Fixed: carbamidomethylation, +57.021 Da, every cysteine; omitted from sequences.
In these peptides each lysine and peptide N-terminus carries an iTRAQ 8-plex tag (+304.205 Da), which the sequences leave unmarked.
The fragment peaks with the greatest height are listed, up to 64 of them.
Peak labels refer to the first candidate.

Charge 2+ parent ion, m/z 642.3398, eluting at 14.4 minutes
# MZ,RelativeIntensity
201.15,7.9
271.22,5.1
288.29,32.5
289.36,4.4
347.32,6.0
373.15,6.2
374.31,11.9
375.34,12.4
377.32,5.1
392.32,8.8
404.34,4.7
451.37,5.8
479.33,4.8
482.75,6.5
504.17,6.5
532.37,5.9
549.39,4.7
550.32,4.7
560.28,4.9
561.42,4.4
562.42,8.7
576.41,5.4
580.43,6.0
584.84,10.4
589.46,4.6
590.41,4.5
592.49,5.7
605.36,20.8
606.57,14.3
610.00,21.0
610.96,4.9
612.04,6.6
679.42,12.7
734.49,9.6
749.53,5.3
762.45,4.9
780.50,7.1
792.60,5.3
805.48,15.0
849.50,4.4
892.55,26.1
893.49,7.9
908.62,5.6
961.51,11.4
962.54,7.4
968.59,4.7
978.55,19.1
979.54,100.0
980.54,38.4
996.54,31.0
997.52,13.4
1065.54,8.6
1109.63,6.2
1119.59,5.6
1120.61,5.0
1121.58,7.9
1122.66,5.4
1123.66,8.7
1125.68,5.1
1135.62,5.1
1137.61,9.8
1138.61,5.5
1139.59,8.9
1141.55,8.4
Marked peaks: 288.29 = y2; 605.36 = y5; 734.49 = y6; 805.48 = y7; 892.55 = y8; 392.32 = b1; 479.33 = b2; 679.42 = b4; 780.50 = b5; 996.54 = b7; 1109.63 = b8; 271.22 = y2-17; 532.37 = b3-18; 762.45 = b5-18; 849.50 = b6-18; 978.55 = b7-18; 451.37 = a2; 968.59 = a7; 893.49 = y8 M+1; 997.52 = b7 M+1
Leading candidate: SSAETSELR (0.99)
Mods: only the fixed ones | Calculated mass: 1282.6672 Da | Error: -1.6 ppm | Matched intensity: 36% | Observed mass: 1282.665 Da | Residues the ladder does not order: S6-E7

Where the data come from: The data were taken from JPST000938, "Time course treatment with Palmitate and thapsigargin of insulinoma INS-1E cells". This one is from Rattus rattus. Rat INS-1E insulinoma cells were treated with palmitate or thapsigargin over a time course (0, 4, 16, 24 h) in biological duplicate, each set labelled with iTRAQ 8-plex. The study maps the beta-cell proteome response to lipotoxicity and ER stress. Conditions of this sample: material: INS-1E insulinoma cells; strain: INS-1E. Protease for the digest: trypsin. Setup: LTQ Orbitrap Velos, CID. Fragment m/z values are accurate only to about 0.5.